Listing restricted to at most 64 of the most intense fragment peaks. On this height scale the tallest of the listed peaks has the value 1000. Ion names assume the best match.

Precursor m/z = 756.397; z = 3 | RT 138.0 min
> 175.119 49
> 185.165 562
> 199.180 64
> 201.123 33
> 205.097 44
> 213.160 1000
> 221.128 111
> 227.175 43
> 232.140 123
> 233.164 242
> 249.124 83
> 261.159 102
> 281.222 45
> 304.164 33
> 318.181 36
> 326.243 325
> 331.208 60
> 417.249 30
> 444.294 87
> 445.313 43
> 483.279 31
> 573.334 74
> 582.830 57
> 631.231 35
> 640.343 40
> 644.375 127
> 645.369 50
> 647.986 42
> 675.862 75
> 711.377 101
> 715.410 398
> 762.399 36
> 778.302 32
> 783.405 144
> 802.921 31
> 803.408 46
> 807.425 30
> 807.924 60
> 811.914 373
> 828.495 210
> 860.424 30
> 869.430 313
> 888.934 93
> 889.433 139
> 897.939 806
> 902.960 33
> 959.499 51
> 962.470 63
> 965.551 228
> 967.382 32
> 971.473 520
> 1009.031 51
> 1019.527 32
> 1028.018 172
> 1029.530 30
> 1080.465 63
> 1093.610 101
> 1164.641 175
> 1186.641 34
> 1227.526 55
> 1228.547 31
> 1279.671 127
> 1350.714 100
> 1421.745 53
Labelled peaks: [(175.119, "y1 +R"), (232.140, "y2 +G"), (331.208, "y3 +V"), (444.294, "y4 +L"), (573.334, "y5 +E"), (644.375, "y6 +A"), (715.410, "y7 +A"), (828.495, "y8 +I"), (965.551, "y9 +H"), (483.279, "y9 2+"), (1093.610, "y10 +Q"), (1164.641, "y11 +A"), (582.830, "y11 2+"), (1279.671, "y12 +D"), (640.343, "y12 2+"), (1350.714, "y13 +A"), (675.862, "y13 2+"), (1421.745, "y14 +A"), (711.377, "y14 2+"), (783.405, "y16 2+ +GS"), (811.914, "y17 2+ +G"), (869.430, "y18 2+ +N[+0.9840]"), (897.939, "y19 2+ +G"), (971.473, "y20 2+ +F"), (647.986, "y20 3+"), (1028.018, "y21 2+ +L"), (213.160, "b2 +VL"), (326.243, "b3 +L"), (860.424, "y18-H2O 2+"), (888.934, "y19-H2O 2+"), (889.433, "y19-NH3 2+"), (962.470, "y20-H2O 2+"), (803.408, "b17-H2O 2+"), (185.165, "a2"), (199.180, "int. LL-CO"), (205.097, "int. FG"), (227.175, "int. LL"), (233.164, "int. LF-CO"), (261.159, "int. LF"), (318.181, "int. LFG")]
Proposed peptides:
1. VLLFGN[+0.9840]GGSAADAQHIAAELVGR (confident, 99%)
Mods: deamidation on N6
Chemical formula: C99H159N29O32
Calculated monoisotopic mass: 2266.1706 Da
Share of listed intensity explained: 87%
Bonds covered: 20 of 22
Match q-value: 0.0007
From protein: Phosphoheptose isomerase (gmhA, O67054)
Species: Aquifex aeolicus
Stretches of unproven order: V1-L2, G8-S9

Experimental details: Sample source (organism): Aquifex aeolicus. Experimental condition: strain: VF5; material: cells; medium: SME mineral medium with H2/CO2 and thiosulfate; time: late exponential phase; extract: soluble fraction. Digestion: trypsin. Acquisition: HCD on Q Exactive.